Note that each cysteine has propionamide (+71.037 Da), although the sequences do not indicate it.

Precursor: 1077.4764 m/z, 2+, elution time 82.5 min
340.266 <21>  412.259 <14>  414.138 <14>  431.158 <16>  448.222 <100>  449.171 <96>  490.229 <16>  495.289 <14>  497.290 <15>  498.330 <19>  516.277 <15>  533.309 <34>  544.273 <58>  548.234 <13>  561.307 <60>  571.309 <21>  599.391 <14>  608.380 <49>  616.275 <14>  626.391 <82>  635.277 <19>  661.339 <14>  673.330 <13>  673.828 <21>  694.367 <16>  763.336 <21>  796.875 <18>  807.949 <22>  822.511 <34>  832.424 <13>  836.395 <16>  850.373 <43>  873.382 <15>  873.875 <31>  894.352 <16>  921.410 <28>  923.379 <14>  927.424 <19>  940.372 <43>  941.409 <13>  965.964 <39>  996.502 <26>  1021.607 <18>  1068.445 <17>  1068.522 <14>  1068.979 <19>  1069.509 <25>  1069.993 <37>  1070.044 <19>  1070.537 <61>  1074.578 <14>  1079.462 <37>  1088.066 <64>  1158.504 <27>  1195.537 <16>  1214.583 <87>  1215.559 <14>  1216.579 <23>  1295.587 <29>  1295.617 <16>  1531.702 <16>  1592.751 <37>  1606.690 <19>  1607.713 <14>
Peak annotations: 616.275 = y4, 763.336 = y5 +F, 850.373 = y6 +S, 921.410 = y7 +A, 1214.583 = y10 +PPV, 1606.690 = y13 +SW[+31.9898]S, 449.171 = b4, 548.234 = b5 +V, 635.277 = b6 +S, 940.372 = b8 +W[+31.9898]S, 431.158 = b4-H2O, 1068.979 = p-NH3++
Peptide: DSVM[+15.9949]VSW[+31.9898]SPPVASFDYYR (40%); alternatively other (60%)

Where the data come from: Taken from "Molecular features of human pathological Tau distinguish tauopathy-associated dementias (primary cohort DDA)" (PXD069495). The biological material was derived from Homo sapiens. Sample conditions: material: cerebral cortex; clinical group: chronic traumatic encephalopathy; extract: sarkosyl-insoluble fraction. Cleaved with trypsin. Measurements were performed with timsTOF Pro as the instrument.